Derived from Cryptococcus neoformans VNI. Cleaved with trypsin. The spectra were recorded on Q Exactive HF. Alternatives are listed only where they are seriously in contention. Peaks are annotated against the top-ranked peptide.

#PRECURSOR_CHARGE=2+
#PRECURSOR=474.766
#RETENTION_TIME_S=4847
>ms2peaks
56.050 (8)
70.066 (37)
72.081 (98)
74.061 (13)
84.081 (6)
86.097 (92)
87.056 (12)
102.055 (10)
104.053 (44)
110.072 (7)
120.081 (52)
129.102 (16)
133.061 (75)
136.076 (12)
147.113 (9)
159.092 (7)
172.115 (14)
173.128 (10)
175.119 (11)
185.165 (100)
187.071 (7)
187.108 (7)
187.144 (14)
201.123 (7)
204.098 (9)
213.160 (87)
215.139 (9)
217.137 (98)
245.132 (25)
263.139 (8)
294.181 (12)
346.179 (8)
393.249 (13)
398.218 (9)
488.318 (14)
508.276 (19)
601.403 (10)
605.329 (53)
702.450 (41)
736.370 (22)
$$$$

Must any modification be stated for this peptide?
The answer is no.

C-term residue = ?
K, lysine.

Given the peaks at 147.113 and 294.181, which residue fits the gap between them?
A difference of 147.068 is observed; it matches phenylalanine (F), residue mass 147.068.

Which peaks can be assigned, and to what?
147.113: y1 +K | 294.181: y2 +F | 393.249: y3 +V | 508.276: y4 +D | 605.329: y5 +P | 736.370: y6 +M | 213.160: b2 +VL | 129.102: y1-H2O | 185.165: a2 | 217.137: internal LM-CO | 245.132: internal LM | 70.066: P immonium | 72.081: V immonium | 84.081: K-NH3 immonium | 86.097: L/I immonium | 104.053: M immonium | 120.081: F immonium

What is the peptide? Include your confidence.
VLMPDVFK [99%]

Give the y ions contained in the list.
y1, y2, y3, y4, y5 and y6.

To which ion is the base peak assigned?
m/z: 185.165 | Ion: a2 | Description: the first 2 residues (VL), charge 1+, minus CO

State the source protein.
Dienelactone hydrolase domain-containing protein (CNAG_04443, J9VSC3), residues 151 to 158.

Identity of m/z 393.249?
Peak at m/z 393.249, assigned y3: the last 3 residues (VFK), charge 1+.